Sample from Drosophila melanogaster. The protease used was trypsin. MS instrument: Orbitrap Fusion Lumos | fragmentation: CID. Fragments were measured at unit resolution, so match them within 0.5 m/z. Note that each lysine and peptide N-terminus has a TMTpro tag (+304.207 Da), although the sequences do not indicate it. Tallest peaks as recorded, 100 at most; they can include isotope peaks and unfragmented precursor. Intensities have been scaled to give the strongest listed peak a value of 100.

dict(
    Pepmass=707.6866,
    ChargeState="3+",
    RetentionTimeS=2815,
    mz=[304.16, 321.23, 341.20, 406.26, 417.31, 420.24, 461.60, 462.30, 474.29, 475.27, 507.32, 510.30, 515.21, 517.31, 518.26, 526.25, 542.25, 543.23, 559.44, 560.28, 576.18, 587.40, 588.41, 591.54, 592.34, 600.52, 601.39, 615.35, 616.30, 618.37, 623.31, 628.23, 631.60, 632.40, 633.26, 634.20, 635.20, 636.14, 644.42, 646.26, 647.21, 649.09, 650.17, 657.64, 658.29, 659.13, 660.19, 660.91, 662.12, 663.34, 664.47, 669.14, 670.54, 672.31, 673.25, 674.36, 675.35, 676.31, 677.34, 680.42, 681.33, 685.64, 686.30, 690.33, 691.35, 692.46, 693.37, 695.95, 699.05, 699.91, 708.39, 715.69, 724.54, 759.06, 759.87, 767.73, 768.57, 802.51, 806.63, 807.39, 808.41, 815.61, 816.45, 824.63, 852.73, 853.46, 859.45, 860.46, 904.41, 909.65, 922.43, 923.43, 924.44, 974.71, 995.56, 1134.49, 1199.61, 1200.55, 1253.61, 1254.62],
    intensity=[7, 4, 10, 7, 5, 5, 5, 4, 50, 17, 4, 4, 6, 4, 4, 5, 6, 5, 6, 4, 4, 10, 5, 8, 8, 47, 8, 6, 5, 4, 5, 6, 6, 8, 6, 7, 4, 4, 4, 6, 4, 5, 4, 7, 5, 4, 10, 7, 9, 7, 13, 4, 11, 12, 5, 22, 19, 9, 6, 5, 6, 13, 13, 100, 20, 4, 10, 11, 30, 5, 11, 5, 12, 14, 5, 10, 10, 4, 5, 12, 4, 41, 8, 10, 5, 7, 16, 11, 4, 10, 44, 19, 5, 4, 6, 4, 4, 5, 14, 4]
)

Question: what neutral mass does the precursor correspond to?
The calculation (m/z − 1.00728) × 3 returns 2120.038 Da.

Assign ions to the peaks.
304.16  y2 +ER
417.31  y3 +L
474.29  y4 +G
587.40  y5 +I
674.36  y6 +S
802.51  y7 +Q
859.45  y8 +G
1199.61  y11 +PDQ
600.52  y11^2+
406.26  b1 +T
507.32  b2 +T
693.37  b4 +GE
807.39  b5 +N
922.43  b6 +D
1134.49  b8 +PD
660.19  b10^2+ +QG
724.54  b11^2+ +Q
767.73  b12^2+ +S
824.63  b13^2+ +I
909.65  b15^2+ +GL
904.41  b6-18
759.06  b12-18^2+
815.61  b13-18^2+
475.27  y4 iso1
588.41  y5 iso1
808.41  b5 iso1
860.46  y8 iso1
923.43  b6 iso1

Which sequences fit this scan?
TTGENDPDQGQSIGLER
Match probability: 99%
Could also be: none

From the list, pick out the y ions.
y2, y3, y4, y5, y6, y7, y8 and y11.